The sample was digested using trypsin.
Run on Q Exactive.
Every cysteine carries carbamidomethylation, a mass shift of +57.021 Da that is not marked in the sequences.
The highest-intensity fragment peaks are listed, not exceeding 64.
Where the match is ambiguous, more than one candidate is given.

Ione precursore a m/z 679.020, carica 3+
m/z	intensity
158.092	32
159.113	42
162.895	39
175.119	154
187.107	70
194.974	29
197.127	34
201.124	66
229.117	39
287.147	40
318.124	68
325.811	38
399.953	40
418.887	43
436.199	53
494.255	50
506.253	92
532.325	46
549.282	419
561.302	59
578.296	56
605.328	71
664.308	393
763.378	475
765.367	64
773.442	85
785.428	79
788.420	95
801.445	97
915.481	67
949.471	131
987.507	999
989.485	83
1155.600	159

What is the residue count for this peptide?
Its length is 18 residues.

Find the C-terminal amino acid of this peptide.
Arginine (R)

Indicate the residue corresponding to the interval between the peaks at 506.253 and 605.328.
It works out to 99.075, which fits valine (V) (residue mass 99.068).

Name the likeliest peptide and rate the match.
1. MAFRVPVADVSVVDLTCR 99%

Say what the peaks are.
175.119 y1
436.199 y3
549.282 y4
664.308 y5
763.378 y6
949.471 y8
506.253 b4
605.328 b5
801.445 b7
987.507 b9
494.255 b9^2
158.092 y1-NH3
318.124 y2-NH3
1155.600 b11-H2O
578.296 b11-H2O^2
159.113 internal VS-CO
187.107 internal VS
197.127 internal VP
201.124 internal DL-CO
229.117 internal DL

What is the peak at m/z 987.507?
m/z 987.507: b9, the first 9 residues (MAFRVPVAD), charge 1+.

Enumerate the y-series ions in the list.
y1, y3, y4, y5, y6 and y8.